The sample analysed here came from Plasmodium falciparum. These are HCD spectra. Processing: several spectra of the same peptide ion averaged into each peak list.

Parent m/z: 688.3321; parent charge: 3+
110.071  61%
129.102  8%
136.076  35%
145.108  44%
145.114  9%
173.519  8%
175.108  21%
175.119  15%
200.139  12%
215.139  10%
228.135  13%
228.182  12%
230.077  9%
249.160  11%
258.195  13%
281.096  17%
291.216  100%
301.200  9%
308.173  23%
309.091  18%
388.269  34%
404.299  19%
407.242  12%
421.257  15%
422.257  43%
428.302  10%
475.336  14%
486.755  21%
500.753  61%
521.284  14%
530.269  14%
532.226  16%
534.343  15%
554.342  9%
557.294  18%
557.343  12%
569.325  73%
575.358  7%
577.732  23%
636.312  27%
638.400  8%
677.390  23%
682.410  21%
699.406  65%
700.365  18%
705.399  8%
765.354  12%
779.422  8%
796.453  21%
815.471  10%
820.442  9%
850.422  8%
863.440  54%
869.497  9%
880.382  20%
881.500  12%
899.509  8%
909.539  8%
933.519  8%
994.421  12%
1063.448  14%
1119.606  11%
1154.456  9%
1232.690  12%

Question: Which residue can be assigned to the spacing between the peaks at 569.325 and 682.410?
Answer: The gap comes to 113.085. The residue that fits is leucine or isoleucine (L/I), residue mass 113.084.

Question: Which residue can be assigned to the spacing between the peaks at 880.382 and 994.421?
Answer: Here the gap is 114.039, a match for asparagine (N) with its residue mass of 114.043.

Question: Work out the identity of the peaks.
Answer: 291.22 -> y1, 422.26 -> y2, 569.33 -> y3, 682.41 -> y4, 796.45 -> y5, 909.54 -> y6, 308.17 -> b1, 407.24 -> b2, 521.28 -> b3, 636.31 -> b4, 765.35 -> b5, 880.38 -> b6, 994.42 -> b7, 1154.46 -> b8, 779.42 -> y5-NH3, 136.08 -> Y immonium, 145.11 -> whole tag

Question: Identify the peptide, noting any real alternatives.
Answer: (+144.10)-YVNDEDNC(+57.02)LNIFMK(+144.10), probability 99%